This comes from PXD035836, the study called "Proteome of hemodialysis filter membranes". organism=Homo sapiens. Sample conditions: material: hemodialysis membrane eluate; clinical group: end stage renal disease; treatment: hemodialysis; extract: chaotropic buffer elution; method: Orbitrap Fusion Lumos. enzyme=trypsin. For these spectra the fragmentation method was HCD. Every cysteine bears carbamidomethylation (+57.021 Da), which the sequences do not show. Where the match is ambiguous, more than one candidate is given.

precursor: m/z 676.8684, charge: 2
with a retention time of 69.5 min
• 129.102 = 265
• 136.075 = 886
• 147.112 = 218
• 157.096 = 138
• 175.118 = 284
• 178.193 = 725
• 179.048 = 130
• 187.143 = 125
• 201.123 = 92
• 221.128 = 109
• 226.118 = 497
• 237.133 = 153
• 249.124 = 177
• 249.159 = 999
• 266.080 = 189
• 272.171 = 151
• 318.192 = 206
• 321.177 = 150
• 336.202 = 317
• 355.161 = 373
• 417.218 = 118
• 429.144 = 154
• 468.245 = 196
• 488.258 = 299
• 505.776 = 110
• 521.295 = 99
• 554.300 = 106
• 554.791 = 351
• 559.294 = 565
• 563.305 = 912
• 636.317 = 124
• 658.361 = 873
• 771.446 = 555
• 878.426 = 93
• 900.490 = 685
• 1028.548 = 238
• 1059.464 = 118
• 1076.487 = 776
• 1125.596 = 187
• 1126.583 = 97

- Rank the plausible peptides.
  VGAPQEIVAANQR
Reliability: 99%

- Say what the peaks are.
  563.305 y10²⁺, 658.361 y6, 900.490 y8, 559.294 y5, 771.446 y7, 226.118 int PQ, 355.161 int PQE, 554.791 y10-NH3²⁺, 488.258 y4, 175.118 y1, 129.102 a2, 1028.548 y9, 468.245 int PQEI, 1125.596 y10, 321.177 y6-NH3²⁺, 157.096 b2, 417.218 y3, 505.776 y9-H2O²⁺, 554.300 y10-H2O²⁺

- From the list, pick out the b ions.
  b2.

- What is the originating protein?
  Integrin alpha-M (ITGAM, P11215), residues 48 to 60.